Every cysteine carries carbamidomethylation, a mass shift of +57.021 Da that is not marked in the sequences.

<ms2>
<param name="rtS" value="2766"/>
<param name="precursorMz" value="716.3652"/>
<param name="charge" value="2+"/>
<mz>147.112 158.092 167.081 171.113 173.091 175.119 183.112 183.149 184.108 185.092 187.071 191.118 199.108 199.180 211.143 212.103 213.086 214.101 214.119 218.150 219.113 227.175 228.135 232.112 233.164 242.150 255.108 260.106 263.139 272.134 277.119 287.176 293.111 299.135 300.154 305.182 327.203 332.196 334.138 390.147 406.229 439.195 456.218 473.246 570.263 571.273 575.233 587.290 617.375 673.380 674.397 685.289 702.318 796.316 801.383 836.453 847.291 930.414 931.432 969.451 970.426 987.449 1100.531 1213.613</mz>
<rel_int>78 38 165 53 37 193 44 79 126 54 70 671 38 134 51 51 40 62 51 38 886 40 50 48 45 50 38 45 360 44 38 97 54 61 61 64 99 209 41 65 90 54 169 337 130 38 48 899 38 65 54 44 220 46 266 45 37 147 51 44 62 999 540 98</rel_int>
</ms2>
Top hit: AFIIGEVDNPSNR
Probability: 0.99
Molecular formula: C62H98N18O21
Explained intensity: 74%
Bond coverage: 8 of 12
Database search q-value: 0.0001
Fragment matches: y(1)-NH3 at 158.092 | internal PS-H2O at 167.081 | internal IG at 171.113 | y(1) at 175.119 | internal NP-CO at 184.108 | internal PS at 185.092 | internal GE at 187.071 | a(2) at 191.118 | internal II-CO at 199.180 | internal NP at 212.103 | b(2) at 219.113 | internal II at 227.175 | y(2)-NH3 at 272.134 | internal NPS at 299.135 | internal IGE at 300.154 | b(3) at 332.196 | y(4)-NH3 at 456.218 | y(4) at 473.246 | y(5)-NH3 at 570.263 | y(5) at 587.290 | y(6)-NH3 at 685.289 | y(6) at 702.318 | y(7) at 801.383 | y(9)-NH3 at 970.426 | y(9) at 987.449 | y(10) at 1100.531 | y(11) at 1213.613

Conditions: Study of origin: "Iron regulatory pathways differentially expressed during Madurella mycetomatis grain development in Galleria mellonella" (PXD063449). The biological material was derived from Madurella mycetomatis. Mycelia grown 7 days in iron-deplete medium, ground in liquid nitrogen, SDS lysis, FASP tryptic digest; 250 ng peptides on Dionex RSLCnano with Q Exactive, 2 h 13 min gradient, Top15 DDA; Proteome Discoverer search. Sample details: strain: MM55; material: mycelia; treatment: iron limitation; time: 7 days; medium: iron-deplete yeast nitrogen base with glucose and glutamine, pH 6.5; extract: SDS lysate, FASP tryptic digest. Proteolysis: trypsin. MS2 spectra: HCD, acquired on Q Exactive.